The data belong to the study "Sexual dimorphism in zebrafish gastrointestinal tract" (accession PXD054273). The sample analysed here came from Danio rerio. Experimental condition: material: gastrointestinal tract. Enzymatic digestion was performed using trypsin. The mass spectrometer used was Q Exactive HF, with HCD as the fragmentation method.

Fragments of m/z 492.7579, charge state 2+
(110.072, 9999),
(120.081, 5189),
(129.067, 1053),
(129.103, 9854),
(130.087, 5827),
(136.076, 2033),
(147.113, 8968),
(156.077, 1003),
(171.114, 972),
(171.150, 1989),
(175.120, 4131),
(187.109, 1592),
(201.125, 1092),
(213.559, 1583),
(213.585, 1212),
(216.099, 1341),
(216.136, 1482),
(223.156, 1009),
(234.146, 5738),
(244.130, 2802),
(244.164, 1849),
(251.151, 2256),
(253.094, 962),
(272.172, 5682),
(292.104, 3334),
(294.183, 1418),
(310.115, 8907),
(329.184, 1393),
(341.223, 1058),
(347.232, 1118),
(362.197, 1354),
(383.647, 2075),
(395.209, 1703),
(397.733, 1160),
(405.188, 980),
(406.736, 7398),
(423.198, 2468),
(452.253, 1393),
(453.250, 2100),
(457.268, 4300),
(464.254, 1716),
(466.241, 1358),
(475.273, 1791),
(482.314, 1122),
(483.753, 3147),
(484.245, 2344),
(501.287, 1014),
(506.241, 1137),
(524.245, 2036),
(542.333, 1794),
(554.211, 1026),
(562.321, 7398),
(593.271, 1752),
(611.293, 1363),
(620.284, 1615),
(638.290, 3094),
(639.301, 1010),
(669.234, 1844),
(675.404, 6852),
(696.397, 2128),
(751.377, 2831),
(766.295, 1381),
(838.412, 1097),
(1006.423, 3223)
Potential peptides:
  GDHITNLSK [confident, 99%]
Modified residues: none; Formula: C41H69N13O15; Calculated monoisotopic mass: 983.5036 Da; Share of listed intensity explained: 63%; Backbone bonds with an ion: 8 of 8; Observed mass: 983.501 Da; Cleavage: one end was not made by the enzyme
Fragment matches:
immonium H 110.072
y(1)-H2O 129.103
y(1) 147.113
b(3) 310.115
y(7)²⁺ 406.736
y(5) 562.321
y(6) 675.404
y(1)-NH3 130.087
y(2) 234.146
b(3)-H2O 292.104
precursor-H2O²⁺ 483.753
b(6) 638.290
b(7) 751.377
b(4) 423.198
precursor-NH3²⁺ 484.245
int(HI) 251.151
b(5) 524.245
y(8)²⁺ 464.254
b(6)-H2O 620.284
y(2)-H2O 216.136
int(ITN) 329.184
int(HITN) 466.241
int(TN) 216.099
y(7)-H2O²⁺ 397.733
b(5)-H2O 506.241
y(3) 347.232
b(8) 838.412
int(LS) 201.125
int(HI-CO) 223.156
b(4)-H2O 405.188
int(DH) 253.094